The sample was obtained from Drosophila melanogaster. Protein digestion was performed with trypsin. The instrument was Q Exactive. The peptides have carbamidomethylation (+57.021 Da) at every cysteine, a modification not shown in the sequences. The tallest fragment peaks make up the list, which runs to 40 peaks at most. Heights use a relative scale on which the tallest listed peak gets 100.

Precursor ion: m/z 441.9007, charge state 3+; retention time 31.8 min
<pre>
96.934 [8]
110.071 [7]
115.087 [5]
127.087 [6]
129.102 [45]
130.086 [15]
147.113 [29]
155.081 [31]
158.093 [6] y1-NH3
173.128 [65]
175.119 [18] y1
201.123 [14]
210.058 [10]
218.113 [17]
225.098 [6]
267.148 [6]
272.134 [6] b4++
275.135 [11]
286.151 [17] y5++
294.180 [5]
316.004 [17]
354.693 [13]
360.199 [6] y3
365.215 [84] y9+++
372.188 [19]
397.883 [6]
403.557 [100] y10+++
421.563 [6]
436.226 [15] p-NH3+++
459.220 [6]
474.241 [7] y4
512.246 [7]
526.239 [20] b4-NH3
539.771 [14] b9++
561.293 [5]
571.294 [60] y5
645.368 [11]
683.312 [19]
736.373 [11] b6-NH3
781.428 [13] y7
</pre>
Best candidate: DDRRPLPNNAR
Estimated confidence: secure
Alternative assignments: -
Formula: C53H90N22O18
Precursor error: -0.1 ppm
Explained intensity: 49%
Bond coverage: 8 of 10
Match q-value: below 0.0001
Protein's organism: Drosophila melanogaster
Observed mass: 1322.680 Da